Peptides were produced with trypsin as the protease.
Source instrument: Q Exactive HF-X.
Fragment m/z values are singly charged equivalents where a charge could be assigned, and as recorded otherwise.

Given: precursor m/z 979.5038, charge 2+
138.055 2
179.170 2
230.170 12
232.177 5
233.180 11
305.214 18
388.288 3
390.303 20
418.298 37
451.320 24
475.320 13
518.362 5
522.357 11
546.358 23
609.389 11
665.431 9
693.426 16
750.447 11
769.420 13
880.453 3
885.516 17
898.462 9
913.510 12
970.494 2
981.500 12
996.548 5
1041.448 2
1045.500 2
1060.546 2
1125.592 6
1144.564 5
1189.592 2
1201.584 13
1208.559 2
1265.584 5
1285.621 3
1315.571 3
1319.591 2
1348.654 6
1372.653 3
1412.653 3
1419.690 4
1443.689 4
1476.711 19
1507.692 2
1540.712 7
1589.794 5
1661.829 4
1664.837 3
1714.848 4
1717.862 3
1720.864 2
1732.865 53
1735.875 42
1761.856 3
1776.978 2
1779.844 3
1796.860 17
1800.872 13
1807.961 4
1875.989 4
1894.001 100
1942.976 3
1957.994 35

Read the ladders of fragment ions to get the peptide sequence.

In neutral form, the 2+ precursor at m/z 979.5038 has a mass of 1956.993 Da.

y series, read from the C-terminus, beginning at water plus a proton (19.018):
y1 451.320: +432.302 = K(+304.21)
y2 522.357: +71.037 = A
y3 609.389: +87.032 = S
y4 769.420: +160.031 = C(+57.02)
y5 898.462: +129.042 = E
y6 1045.500: +147.038 = M(+15.99)
y7 1208.559: +163.059 = Y
y8 1265.584: +57.025 = G
y9 1412.653: +147.069 = F
y(n) 1540.712: +128.059 = maybe Q, or A + G; order not shown
Taking the last y ion from MH+ leaves 417.29 = L/I with the terminal +304.21

b series, read from the N-terminus, starting from a proton (1.007):
b1 418.298: +417.291 = L/I with the terminal +304.21
b2 475.320: +57.022 = G
b3 546.358: +71.038 = A
b4 693.426: +147.068 = F
b5 750.447: +57.021 = G
b6 913.510: +163.063 = Y
b7 1060.546: +147.036 = M(+15.99)
b8 1189.592: +129.046 = E
b(n) 1507.692: +318.100 = an unread stretch
From the final b ion to the whole peptide (MH+ minus water): 432.30 = K(+304.21)

The assignment is (tmtpro)-IGAFGYM(ox)EC(cam)SAK(tmtpro), and calculation gives its mass as 1956.993 Da. The masses do not tell L from I, so that choice is not read from the ladders.

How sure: secure, 99%
Interpreted peaks: 451.320 y1 | 522.357 y2 | 609.389 y3 | 769.420 y4 | 898.462 y5 | 1045.500 y6 | 1208.559 y7 | 1265.584 y8 | 1412.653 y9 | 1540.712 y11 | 418.298 b1 | 475.320 b2 | 546.358 b3 | 693.426 b4 | 750.447 b5 | 913.510 b6 | 1060.546 b7 | 1189.592 b8 | 1507.692 b11 | 880.453 y5-H2O | 981.500 y6-CH4SO | 1144.564 y7-CH4SO | 1201.584 y8-CH4SO | 1348.654 y9-CH4SO | 1419.690 y10-CH4SO | 1476.711 y11-CH4SO | 996.548 b7-CH4SO | 1125.592 b8-CH4SO | 1285.621 b9-CH4SO | 1372.653 b10-CH4SO | 1443.689 b11-CH4SO | 390.303 a1 | 518.362 a3 | 665.431 a4 | 885.516 a6 | 970.494 parent-H2O++ | 1957.994 parent | 305.214 whole tag